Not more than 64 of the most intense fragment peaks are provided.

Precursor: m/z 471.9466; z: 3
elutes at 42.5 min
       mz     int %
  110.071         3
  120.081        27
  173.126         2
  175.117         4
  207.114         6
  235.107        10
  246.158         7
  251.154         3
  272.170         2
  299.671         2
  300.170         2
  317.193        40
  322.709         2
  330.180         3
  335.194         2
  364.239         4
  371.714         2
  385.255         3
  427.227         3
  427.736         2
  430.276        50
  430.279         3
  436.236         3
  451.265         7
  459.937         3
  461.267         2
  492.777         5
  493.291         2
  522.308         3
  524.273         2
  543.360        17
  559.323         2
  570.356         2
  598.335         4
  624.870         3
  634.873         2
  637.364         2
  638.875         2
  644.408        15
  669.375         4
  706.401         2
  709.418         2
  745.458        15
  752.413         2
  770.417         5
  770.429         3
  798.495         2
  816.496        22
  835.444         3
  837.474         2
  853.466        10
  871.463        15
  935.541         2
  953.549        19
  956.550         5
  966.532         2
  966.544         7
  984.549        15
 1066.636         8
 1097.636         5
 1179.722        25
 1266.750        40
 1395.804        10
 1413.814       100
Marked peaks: y1 +R (175.117); y2 +A (246.158); y3 +A (317.193); y4 +L (430.276); y5 +L (543.360); y6 +T (644.408); y6++ (322.709); y7 +T (745.458); y8 +A (816.496); y9 +H (953.549); y10 +L (1066.636); y11 +L (1179.722); y12 +S (1266.750); b2 +FS (235.107); b5 +LLH (598.335); b5++ (299.671); b6 +A (669.375); b6++ (335.194); b7 +T (770.417); b8 +T (871.463); b8++ (436.236); b9 +L (984.549); b9++ (492.777); b10 +L (1097.636); y3-NH3 (300.170); y9-H2O (935.541); y12-H2O++ (624.870); b3-H2O (330.180); b7-H2O (752.413); b8-H2O (853.466); b8-H2O++ (427.227); b9-H2O (966.544); a2 (207.114); a9 (956.550); precursor (1413.814); internal LH (251.154); internal LLH (364.239); internal SLLH (451.265); immonium H (110.071); immonium F (120.081); b8-H2O++ isotope (427.736)
Putative peptide: FSLLHATTLLAAR
Confidence: secure
Theoretical neutral mass: 1412.8140 Da; Intensity explained: 90%; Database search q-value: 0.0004; From protein: Cell division cycle protein 16, putative (Tb06.4M18.410, Q584U1); Protein positions: 40-52; Protein's organism: Trypanosoma brucei

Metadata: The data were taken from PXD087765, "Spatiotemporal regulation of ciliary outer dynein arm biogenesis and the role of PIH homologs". Material from Trypanosoma brucei was analysed. Peptides were produced with trypsin as the protease. What were the spectra measured on? TripleTOF 5600.